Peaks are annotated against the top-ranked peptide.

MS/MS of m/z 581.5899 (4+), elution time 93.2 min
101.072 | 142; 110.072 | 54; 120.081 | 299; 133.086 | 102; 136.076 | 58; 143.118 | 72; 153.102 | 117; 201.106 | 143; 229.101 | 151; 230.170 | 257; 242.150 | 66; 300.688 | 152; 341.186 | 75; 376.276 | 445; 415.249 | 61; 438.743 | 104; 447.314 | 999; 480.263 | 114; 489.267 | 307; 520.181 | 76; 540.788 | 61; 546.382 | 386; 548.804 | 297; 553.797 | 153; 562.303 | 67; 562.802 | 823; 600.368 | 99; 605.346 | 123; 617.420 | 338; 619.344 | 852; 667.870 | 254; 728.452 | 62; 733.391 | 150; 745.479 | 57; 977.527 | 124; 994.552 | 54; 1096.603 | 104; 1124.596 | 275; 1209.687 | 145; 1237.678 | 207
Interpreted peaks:
mz,ion
101.072,immonium Q
120.081,immonium F
201.106,int(PM-CO)
229.101,int(PM)
230.170,tag ion
242.150,int(LQ)
300.688,b3++
376.276,y1
438.743,b5++
447.314,y2
480.263,b6-H2O++
489.267,b6++
546.382,y3
553.797,b7-H2O++
562.802,b7++
600.368,b3
617.420,y4
619.344,b8++
667.870,b9++
728.452,y5-NH3
733.391,b10++
745.479,y5
977.527,b6
1096.603,a7
1124.596,b7
1209.687,a8
1237.678,b8
Top hit: (tmt)-RVDFETFLPMLQAVAK(tmt) (prob. 99%)
PTMs: a TMT 6/10/11-plex tag on the N-terminus and a TMT 6/10/11-plex tag on K16; Molecular formula: C102[13C]8H177N23[15N]2O27S; Share of listed intensity explained: 86%; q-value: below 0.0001; Protein's organism: Mus musculus; Order not fixed by the main ion series: R1-D3, F4-E5

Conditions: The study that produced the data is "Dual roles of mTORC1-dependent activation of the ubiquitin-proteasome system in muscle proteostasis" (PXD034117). Origin (species): Mus musculus. The digesting enzyme was trypsin. Measurements were performed with Q Exactive HF as the instrument.